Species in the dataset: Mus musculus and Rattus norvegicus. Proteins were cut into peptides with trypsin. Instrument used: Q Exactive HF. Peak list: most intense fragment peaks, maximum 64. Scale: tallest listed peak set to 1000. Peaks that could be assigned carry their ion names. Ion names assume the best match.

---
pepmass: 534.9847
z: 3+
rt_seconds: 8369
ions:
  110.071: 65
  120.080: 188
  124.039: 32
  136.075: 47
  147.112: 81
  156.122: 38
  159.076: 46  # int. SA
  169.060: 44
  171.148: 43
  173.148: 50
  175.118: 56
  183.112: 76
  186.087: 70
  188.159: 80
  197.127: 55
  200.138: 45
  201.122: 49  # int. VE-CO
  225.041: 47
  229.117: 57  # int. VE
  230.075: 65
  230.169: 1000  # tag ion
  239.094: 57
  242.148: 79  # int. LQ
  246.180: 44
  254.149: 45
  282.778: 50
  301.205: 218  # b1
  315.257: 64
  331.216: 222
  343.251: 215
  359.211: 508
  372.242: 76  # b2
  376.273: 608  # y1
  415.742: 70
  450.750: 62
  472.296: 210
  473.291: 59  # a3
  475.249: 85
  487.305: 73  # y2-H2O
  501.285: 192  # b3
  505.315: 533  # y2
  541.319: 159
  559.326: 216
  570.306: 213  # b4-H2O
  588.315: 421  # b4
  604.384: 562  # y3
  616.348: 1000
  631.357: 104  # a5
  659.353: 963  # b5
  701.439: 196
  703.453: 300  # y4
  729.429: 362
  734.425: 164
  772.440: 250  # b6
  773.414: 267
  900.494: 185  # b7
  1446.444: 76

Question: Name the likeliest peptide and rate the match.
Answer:
1) [TMT6plex]-AAESALQVVEK[TMT6plex] (confident, 99%)

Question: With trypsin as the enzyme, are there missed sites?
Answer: It has none.

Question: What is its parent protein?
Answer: Elongin-A (Eloa, Q8CB77, Mus musculus), residues 2 to 12; number of other genes with the same peptide: 1.

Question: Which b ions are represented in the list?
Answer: b1, b2, b3, b4, b5, b6 and b7.